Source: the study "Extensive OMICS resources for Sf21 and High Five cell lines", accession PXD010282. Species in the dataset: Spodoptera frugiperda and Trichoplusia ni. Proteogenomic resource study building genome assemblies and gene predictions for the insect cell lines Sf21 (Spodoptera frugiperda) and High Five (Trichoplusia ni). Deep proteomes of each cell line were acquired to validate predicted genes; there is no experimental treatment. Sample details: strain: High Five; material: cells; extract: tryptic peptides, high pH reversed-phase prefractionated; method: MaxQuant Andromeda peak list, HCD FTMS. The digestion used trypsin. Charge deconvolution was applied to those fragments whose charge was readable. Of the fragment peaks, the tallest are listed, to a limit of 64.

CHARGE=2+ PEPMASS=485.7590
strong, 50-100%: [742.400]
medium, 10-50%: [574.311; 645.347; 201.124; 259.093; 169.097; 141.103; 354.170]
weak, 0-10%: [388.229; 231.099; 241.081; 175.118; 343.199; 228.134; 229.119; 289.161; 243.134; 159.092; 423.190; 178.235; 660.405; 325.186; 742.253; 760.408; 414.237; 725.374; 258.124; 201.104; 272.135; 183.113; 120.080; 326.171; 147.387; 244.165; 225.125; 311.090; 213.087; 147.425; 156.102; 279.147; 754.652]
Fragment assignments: y6 at 742.40, y4 at 574.31, y5 at 645.35, a2 at 201.12, internal PA at 169.10, internal PA-CO at 141.10, y3 at 388.23, y1 at 175.12, b2 at 229.12, y2 at 289.16, imm(W) at 159.09, y6-NH3 at 725.37, internal AW at 258.12, y2-NH3 at 272.14, b3 at 326.17, y4-NH3²⁺ at 279.15
Top candidate: DIPAWVNR, 99%
Matched intensity: 77%
Bond coverage: 6 of 7
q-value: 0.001
Neutral mass: 969.503 Da
Stretches of unproven order: D1-I2